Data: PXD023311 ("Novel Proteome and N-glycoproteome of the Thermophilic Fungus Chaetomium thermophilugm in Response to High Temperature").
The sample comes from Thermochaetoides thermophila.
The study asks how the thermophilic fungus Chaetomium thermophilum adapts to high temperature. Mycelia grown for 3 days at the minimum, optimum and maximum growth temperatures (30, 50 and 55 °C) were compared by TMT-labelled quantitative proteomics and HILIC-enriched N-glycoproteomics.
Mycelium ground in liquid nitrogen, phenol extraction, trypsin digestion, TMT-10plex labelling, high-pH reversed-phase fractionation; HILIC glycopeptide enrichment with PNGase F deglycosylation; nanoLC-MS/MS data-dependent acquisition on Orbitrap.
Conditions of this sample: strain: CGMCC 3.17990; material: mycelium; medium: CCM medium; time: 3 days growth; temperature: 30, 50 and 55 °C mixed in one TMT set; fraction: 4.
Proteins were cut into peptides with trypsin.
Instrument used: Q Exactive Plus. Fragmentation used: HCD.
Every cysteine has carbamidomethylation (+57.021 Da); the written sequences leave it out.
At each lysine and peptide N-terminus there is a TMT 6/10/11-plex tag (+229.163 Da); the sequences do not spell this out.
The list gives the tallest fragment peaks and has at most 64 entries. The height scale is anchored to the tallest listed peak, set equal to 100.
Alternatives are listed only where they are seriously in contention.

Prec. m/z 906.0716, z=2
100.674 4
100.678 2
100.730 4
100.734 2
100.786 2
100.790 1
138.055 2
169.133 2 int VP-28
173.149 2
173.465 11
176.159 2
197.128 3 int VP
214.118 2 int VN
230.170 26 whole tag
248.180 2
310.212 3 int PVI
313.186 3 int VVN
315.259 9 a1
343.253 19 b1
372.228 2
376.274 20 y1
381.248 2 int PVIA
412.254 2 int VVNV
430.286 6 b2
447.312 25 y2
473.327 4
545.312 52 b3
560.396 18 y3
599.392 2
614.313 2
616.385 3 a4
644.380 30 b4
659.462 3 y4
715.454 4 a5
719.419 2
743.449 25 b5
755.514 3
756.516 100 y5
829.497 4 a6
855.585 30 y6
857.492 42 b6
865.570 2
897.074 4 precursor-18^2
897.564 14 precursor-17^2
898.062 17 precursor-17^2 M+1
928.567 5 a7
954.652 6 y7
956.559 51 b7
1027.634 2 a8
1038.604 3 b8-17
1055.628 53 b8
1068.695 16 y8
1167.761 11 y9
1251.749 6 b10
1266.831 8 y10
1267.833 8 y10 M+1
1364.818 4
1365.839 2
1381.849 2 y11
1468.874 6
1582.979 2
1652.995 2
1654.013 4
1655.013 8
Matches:
1) LSDVVNVVPVIAK - very strong
Molecular formula: C78[13C]8H149N17[15N]2O22 | Error: -2.6 ppm | Explained intensity: 89% | Bond coverage: 12 of 12 | Protein match: Putative GTP binding protein (CTHT_0001700, G0RZ49) | Residues: 169-181 | Measured neutral mass: 1810.129 Da